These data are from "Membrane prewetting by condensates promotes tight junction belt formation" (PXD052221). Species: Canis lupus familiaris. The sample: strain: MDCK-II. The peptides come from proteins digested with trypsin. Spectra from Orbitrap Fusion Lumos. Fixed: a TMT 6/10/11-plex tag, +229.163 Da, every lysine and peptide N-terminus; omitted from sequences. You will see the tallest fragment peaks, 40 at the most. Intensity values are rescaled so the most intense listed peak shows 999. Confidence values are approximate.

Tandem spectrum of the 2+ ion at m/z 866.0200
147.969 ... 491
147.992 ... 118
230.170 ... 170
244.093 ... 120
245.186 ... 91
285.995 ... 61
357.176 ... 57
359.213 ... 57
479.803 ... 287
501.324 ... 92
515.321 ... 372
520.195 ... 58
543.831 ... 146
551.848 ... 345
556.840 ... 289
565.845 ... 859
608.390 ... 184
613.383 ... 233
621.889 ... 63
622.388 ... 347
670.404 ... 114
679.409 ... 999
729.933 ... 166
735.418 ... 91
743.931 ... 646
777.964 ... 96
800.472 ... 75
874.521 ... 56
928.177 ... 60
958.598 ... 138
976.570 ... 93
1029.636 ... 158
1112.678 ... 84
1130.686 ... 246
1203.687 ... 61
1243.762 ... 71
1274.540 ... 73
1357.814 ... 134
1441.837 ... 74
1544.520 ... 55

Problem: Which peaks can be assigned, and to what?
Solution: y2 +LI at 245.19; b1 +E at 359.21; b4 +KLE at 958.60; b5 +A at 1029.64; b5²⁺ at 515.32; b6 +T at 1130.69; b6²⁺ at 565.85; b7 +I at 1243.76; b7²⁺ at 622.39; b8 +N at 1357.81; b8²⁺ at 679.41; b9²⁺ +E at 743.93; b10²⁺ +L at 800.47; b6-H2O at 1112.68; b6-H2O²⁺ at 556.84; b7-H2O²⁺ at 613.38; b8-H2O²⁺ at 670.40; b9-NH3²⁺ at 735.42; int(NE) at 244.09; int(INE) at 357.18; tag ion at 230.17

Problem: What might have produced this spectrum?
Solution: EKLEATINELI, probability 99%